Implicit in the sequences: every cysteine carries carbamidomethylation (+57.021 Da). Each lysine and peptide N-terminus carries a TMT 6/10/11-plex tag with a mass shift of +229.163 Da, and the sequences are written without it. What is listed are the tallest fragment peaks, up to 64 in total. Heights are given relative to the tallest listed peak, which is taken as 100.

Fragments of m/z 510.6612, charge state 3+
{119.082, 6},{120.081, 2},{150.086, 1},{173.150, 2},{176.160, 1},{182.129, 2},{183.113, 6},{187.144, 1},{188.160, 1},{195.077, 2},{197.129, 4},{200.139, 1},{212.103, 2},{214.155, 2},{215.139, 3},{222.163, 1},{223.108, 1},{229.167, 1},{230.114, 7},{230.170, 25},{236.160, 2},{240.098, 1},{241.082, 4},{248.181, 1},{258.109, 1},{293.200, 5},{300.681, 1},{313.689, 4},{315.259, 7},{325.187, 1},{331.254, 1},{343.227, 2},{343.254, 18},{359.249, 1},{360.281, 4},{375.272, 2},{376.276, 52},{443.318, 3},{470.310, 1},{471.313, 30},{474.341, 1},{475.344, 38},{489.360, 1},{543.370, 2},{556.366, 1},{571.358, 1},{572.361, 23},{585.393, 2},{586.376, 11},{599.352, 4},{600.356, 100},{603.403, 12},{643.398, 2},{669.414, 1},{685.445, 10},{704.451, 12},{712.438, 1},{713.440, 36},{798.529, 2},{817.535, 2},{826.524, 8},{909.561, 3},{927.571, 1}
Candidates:
1. IQEILTQVK (prob. 0.99)
PTMs: only the fixed ones
Monoisotopic mass: 1528.9594 Da
Precursor mass error: +1.5 ppm
Cleavages seen: 8 of 8
Taxon: Homo sapiens
Neutral mass: 1528.962 Da
Residues whose order the peaks leave open: none
Fragment annotation: {"187.144": "internal-LT-CO", "197.129": "internal-LT-H2O", "212.103": "internal-TQ-H2O", "215.139": "internal-LT", "230.114": "internal-TQ", "230.170": "cleaved tag", "240.098": "internal-QE-H2O", "258.109": "internal-QE", "315.259": "a1", "343.254": "b1", "359.249": "y1-NH3", "376.276": "y1", "443.318": "a2", "471.313": "b2", "475.344": "y2", "572.361": "a3", "585.393": "y3-H2O", "586.376": "y3-NH3", "600.356": "b3", "603.403": "y3", "685.445": "a4", "704.451": "y4", "713.440": "b4", "798.529": "a5", "817.535": "y5", "826.524": "b5", "909.561": "b6-H2O", "927.571": "b6"}

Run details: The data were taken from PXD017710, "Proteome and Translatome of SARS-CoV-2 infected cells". Organism(s): Homo sapiens. Conditions of this sample: run type: fraction series; material: cells; fraction: 6. Protease for the digest: trypsin. Instrument: Q Exactive HF; fragmentation: HCD.